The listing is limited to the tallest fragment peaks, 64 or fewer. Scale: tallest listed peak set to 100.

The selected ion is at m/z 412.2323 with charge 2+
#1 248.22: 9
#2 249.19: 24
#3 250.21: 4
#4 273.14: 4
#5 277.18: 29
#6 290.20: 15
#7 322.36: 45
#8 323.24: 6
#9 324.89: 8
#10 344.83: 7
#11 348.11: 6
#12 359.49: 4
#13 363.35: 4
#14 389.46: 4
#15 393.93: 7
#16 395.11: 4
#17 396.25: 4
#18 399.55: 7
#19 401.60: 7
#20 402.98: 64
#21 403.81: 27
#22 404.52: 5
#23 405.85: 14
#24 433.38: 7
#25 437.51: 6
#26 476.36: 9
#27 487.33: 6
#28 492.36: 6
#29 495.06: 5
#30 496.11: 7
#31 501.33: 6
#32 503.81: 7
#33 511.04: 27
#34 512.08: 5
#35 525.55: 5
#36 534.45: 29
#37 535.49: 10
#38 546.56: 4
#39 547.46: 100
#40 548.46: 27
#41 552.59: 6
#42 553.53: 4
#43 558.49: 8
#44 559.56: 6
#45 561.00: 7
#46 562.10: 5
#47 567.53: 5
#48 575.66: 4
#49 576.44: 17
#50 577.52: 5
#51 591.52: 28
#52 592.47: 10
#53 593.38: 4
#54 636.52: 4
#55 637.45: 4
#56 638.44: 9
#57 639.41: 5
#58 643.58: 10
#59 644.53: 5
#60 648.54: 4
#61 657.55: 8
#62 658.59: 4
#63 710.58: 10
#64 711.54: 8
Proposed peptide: LYALDTK
Match probability: 98%
PTMs: none
Calculated mass: 822.4487 Da
Mass error: +1.6 ppm
Explained intensity: 41%
Bond coverage: 5 of 6
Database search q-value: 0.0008
Measured neutral mass: 822.450 Da
Stretches of unproven order: T6-K7
Interpreted peaks: 248.22: y2, 249.19: a2, 277.18: b2, 363.35: y3, 402.98: p-H2O++, 476.36: y4, 547.46: y5, 548.46: y5 iso1, 558.49: b5-H2O, 576.44: b5, 577.52: b5 iso1, 710.58: y6

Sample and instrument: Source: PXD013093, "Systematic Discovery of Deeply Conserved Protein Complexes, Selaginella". Organism(s): Selaginella moellendorffii. Sample conditions: run type: fraction series; material: green tissue; extract: native protein extract, size exclusion chromatography; fraction: SEC fraction 23. Proteolysis: trypsin. Tandem mass spectra were obtained on Orbitrap Fusion Lumos. Fragments were measured at unit resolution, so match them within 0.5 m/z.